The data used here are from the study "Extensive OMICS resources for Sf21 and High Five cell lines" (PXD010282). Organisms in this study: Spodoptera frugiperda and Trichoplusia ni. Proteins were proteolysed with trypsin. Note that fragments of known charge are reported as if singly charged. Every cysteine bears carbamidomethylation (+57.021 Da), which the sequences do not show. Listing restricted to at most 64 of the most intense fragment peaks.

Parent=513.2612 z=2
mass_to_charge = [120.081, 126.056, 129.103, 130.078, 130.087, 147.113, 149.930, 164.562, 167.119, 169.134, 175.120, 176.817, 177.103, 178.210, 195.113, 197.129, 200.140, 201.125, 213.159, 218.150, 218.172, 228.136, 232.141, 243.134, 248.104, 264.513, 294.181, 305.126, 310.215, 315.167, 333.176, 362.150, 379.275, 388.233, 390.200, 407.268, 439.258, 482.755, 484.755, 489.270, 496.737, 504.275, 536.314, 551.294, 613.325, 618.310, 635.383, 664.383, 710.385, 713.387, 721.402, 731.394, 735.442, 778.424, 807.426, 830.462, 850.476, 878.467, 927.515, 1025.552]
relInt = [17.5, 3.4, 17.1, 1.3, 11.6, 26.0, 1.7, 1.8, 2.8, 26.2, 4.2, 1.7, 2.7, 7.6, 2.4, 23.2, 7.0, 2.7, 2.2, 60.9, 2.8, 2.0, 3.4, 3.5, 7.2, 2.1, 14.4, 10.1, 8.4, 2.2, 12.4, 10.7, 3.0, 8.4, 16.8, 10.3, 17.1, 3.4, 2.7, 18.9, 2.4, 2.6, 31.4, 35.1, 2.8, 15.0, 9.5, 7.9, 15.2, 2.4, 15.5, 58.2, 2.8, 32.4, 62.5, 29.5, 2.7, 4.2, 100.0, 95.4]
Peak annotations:
175.120: y1 +R
232.141: y2 +G
388.233: y4 +GV
551.294: y5 +Y
664.383: y6 +I
721.402: y7 +G
778.424: y8 +G
248.104: b2 +[Carbamyl]-GF
305.126: b3 +G
362.150: b4 +G
120.081: immonium F
Sequence: [Carbamyl]-GFGGIYGVGR [80%]
Observed mass: 1024.508 Da